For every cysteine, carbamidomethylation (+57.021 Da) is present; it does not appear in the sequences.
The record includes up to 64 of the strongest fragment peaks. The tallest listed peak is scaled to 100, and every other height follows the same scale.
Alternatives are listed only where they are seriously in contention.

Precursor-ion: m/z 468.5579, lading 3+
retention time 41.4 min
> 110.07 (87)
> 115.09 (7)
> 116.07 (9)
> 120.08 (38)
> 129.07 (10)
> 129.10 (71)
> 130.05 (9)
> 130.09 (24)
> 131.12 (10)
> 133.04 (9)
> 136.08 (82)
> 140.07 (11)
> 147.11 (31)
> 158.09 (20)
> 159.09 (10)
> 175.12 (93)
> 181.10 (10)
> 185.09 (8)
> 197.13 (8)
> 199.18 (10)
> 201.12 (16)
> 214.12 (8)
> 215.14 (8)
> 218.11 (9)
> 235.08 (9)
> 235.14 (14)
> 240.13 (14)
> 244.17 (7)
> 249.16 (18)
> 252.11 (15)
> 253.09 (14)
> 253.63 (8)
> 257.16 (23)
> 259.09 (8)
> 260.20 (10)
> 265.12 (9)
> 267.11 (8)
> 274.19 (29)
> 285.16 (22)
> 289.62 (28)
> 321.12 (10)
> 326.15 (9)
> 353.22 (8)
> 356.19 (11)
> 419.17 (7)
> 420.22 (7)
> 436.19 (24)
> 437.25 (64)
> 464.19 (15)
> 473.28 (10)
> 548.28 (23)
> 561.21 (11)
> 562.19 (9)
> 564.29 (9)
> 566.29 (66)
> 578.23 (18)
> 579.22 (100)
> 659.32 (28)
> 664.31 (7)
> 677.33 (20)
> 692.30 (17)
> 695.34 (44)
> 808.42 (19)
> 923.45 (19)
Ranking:
1. QTNHDLEEYVR 0.99
Molecular formula: C59H90N18O22
Precursor error: +3.0 ppm
Intensity explained: 59%
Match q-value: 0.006
Precursor neutral mass: 1402.652 Da
Order taken from the database: Q1-H4
Marked peaks:
> 110.07 (87) = immonium H
> 115.09 (7) = n/a
> 116.07 (9) = n/a
> 120.08 (38) = n/a
> 129.07 (10) = n/a
> 129.10 (71) = n/a
> 130.05 (9) = n/a
> 130.09 (24) = n/a
> 131.12 (10) = n/a
> 133.04 (9) = n/a
> 136.08 (82) = immonium Y
> 140.07 (11) = n/a
> 147.11 (31) = n/a
> 158.09 (20) = y1-NH3
> 159.09 (10) = n/a
> 175.12 (93) = y1
> 181.10 (10) = n/a
> 185.09 (8) = n/a
> 197.13 (8) = n/a
> 199.18 (10) = n/a
> 201.12 (16) = n/a
> 214.12 (8) = n/a
> 215.14 (8) = n/a
> 218.11 (9) = n/a
> 235.08 (9) = n/a
> 235.14 (14) = n/a
> 240.13 (14) = n/a
> 244.17 (7) = n/a
> 249.16 (18) = n/a
> 252.11 (15) = int. NH
> 253.09 (14) = int. HD
> 253.63 (8) = n/a
> 257.16 (23) = y2-NH3
> 259.09 (8) = int. EE
> 260.20 (10) = n/a
> 265.12 (9) = n/a
> 267.11 (8) = n/a
> 274.19 (29) = y2
> 285.16 (22) = n/a
> 289.62 (28) = b5-H2O²⁺
> 321.12 (10) = n/a
> 326.15 (9) = b3-H2O
> 353.22 (8) = n/a
> 356.19 (11) = n/a
> 419.17 (7) = n/a
> 420.22 (7) = y3-NH3
> 436.19 (24) = n/a
> 437.25 (64) = y3
> 464.19 (15) = b4-NH3
> 473.28 (10) = n/a
> 548.28 (23) = y4-H2O
> 561.21 (11) = n/a
> 562.19 (9) = n/a
> 564.29 (9) = n/a
> 566.29 (66) = y4
> 578.23 (18) = b5-H2O
> 579.22 (100) = b5-NH3
> 659.32 (28) = n/a
> 664.31 (7) = n/a
> 677.33 (20) = y5-H2O
> 692.30 (17) = b6-NH3
> 695.34 (44) = y5
> 808.42 (19) = y6
> 923.45 (19) = y7

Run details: Material from Mus musculus was analysed. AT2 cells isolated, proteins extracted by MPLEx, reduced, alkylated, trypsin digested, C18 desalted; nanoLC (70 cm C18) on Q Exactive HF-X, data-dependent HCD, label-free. Recorded for this sample: strain: C57BL/6J; material: isolated lung alveolar type 2 cells; genotype: Sftpc I73T knock-in (I73T/CreERT). Proteolysis: trypsin. The peptide ions were fragmented by HCD.